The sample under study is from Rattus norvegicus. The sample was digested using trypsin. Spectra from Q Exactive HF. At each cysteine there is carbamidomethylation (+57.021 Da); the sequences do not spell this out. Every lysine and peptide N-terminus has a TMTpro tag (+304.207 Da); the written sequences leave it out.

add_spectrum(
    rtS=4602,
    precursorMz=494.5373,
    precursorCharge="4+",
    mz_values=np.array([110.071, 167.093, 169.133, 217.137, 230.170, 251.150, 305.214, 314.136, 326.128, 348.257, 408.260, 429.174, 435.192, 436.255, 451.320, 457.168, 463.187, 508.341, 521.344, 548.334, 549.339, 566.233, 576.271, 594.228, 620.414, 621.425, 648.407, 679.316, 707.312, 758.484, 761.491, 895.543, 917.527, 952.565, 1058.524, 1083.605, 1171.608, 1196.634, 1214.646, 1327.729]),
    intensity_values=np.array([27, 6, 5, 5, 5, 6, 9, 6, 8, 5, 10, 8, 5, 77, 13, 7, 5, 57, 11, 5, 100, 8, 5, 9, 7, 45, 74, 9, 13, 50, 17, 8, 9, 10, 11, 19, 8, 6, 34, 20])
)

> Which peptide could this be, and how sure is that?
MIVIMMGHHLGK
Match probability: 0.99
Other contenders: none in contention

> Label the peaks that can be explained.
H immonium 110.07; internal HL 251.15; intact tag 305.21; internal MGH 326.13; a1 408.26; b1 436.26; y1 451.32; internal MMGH 457.17; internal MGHH 463.19; y2 508.34; a2 521.34; b2 549.34; a3 620.41; y3 621.43; b3 648.41; y4 758.48; b4 761.49; y5 895.54; y6 952.57; y7 1083.61; y8 1214.65; y9 1327.73

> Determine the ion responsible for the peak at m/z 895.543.
Assignment for m/z 895.543: y5, i.e. the last 5 residues (HHLGK), charge 1+.

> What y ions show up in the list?
y1, y2, y3, y4, y5, y6, y7, y8 and y9.